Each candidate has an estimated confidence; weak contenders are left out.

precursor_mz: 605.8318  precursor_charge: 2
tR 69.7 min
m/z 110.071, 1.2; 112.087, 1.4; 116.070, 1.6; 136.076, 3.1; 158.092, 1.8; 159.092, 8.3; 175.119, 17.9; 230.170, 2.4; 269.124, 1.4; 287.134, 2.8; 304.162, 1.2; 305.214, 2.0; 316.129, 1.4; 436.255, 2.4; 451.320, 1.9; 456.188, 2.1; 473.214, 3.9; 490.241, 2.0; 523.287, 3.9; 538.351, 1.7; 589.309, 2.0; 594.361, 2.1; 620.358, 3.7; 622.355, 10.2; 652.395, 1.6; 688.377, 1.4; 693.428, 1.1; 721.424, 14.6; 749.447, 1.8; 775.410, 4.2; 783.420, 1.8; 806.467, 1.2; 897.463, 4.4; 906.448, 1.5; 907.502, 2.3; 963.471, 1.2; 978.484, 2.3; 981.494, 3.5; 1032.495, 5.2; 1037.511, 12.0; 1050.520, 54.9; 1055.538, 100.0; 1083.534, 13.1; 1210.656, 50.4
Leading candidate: [TMTpro]-MSVVWER, very high, 99%
Monoisotopic mass: 1209.6501 Da
Error: -0.8 ppm
Bond coverage: 6 of 6
Protein's organism: Rattus norvegicus
Observed mass: 1209.649 Da
Order taken from the database: none
Peak annotations:
m/z 110.071, 1.2 <unknown>; 112.087, 1.4 <R-NH3 immonium>; 116.070, 1.6 <unknown>; 136.076, 3.1 <unknown>; 158.092, 1.8 <y1-NH3>; 159.092, 8.3 <W immonium>; 175.119, 17.9 <y1>; 230.170, 2.4 <unknown>; 269.124, 1.4 <unknown>; 287.134, 2.8 <y2-NH3>; 304.162, 1.2 <y2>; 305.214, 2.0 <tag ion>; 316.129, 1.4 <unknown>; 436.255, 2.4 <b1>; 451.320, 1.9 <unknown>; 456.188, 2.1 <unknown>; 473.214, 3.9 <y3-NH3>; 490.241, 2.0 <y3>; 523.287, 3.9 <b2>; 538.351, 1.7 <unknown>; 589.309, 2.0 <y4>; 594.361, 2.1 <a3>; 620.358, 3.7 <unknown>; 622.355, 10.2 <b3>; 652.395, 1.6 <unknown>; 688.377, 1.4 <y5>; 693.428, 1.1 <a4>; 721.424, 14.6 <b4>; 749.447, 1.8 <unknown>; 775.410, 4.2 <y6>; 783.420, 1.8 <unknown>; 806.467, 1.2 <unknown>; 897.463, 4.4 <unknown>; 906.448, 1.5 <unknown>; 907.502, 2.3 <b5>; 963.471, 1.2 <unknown>; 978.484, 2.3 <unknown>; 981.494, 3.5 <unknown>; 1032.495, 5.2 <unknown>; 1037.511, 12.0 <unknown>; 1050.520, 54.9 <unknown>; 1055.538, 100.0 <unknown>; 1083.534, 13.1 <unknown>; 1210.656, 50.4 <p>

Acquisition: Sample: Rattus norvegicus. Sample conditions: material: hippocampus; time: young adult (8 weeks old at start); tmt mix: ethanol gavage and water gavage rats; fraction: 7. Proteins were proteolysed with trypsin. The instrument used was Q Exactive HF.